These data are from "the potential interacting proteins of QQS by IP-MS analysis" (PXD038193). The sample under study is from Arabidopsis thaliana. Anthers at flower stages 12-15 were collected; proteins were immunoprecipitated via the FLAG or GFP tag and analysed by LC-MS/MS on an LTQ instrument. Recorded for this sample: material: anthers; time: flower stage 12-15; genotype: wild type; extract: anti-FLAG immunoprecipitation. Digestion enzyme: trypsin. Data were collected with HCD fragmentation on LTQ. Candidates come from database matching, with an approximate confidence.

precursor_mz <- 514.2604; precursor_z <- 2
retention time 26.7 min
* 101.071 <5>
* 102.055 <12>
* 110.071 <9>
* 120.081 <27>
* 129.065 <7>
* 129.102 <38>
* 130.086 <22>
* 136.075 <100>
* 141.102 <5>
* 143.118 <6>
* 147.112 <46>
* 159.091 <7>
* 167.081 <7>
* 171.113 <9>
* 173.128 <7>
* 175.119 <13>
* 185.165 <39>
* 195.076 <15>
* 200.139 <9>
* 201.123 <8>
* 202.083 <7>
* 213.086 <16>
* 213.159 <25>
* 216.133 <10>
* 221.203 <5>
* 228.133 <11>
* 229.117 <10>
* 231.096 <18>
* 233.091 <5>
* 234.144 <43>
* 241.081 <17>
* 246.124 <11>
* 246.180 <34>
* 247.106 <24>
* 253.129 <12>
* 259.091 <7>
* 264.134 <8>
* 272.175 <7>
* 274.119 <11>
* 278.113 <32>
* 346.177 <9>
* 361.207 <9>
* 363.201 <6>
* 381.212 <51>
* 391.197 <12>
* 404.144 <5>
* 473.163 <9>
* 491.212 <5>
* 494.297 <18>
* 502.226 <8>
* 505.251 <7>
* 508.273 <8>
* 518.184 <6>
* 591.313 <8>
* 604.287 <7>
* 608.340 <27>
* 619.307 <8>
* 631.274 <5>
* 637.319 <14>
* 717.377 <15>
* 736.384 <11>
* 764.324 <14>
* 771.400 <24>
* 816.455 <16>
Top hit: QYVEFDVK (0.99)
Modified residues: none
Elemental formula: C48H70N10O15
Matched intensity: 41%
Bonds covered: 6 of 7
Explained peaks: a1+ 101.071, Imm-E 102.055, Imm-F 120.081, y1-H2O+ 129.102, y1-NH3+ 130.086, Imm-Y 136.075, y1+ 147.112, y4-NH3++ 246.124, y2+ 246.180, a2+ 264.134, b2-H2O+ 274.119, y3+ 361.207, a3+ 363.201, b3+ 391.197, int. VEFD 491.212, b4-H2O+ 502.226, p-H2O++ 505.251, y4+ 508.273, y5-H2O+ 619.307, y5+ 637.319, y6+ 736.384, b6-H2O+ 764.324